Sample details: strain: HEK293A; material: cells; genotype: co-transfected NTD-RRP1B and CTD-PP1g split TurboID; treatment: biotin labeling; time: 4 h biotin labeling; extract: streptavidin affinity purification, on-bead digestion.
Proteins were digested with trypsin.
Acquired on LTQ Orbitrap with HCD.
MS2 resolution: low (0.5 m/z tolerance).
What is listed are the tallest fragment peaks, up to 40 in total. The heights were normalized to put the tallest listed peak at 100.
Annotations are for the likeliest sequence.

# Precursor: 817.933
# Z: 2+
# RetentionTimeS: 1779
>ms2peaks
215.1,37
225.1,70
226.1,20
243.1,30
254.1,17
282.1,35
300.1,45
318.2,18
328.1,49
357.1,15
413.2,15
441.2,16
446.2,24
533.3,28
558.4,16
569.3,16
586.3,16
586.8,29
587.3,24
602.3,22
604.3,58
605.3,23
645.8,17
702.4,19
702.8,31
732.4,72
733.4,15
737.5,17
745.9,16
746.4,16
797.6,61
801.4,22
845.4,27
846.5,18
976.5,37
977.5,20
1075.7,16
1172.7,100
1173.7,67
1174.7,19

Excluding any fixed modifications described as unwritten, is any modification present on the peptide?
Modifications to report: none.

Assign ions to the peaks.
{"318.2": "y4+", "446.2": "y6+ +AG", "533.3": "y7+ +S", "604.3": "y8+ +A", "732.4": "y9+ +K", "845.4": "y10+ +I", "976.5": "y11+ +M", "1075.7": "y12+ +V", "1172.7": "y13+ +P", "586.8": "y13++", "243.1": "b2+ +EI", "300.1": "b3+ +G", "357.1": "y5-H2O+", "586.3": "y8-H2O+", "225.1": "b2-H2O+", "282.1": "b3-H2O+", "215.1": "a2+", "605.3": "y8+ M+1", "733.4": "y9+ M+1", "846.5": "y10+ M+1", "977.5": "y11+ M+1", "1173.7": "y13+ M+1"}

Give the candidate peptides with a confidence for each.
EIGYPVMIKASAGGGGK [confident, 99%]

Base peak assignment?
The peak at m/z 1172.7 is assigned to y13+, which represents the last 13 residues (PVMIKASAGGGGK), charge 1+.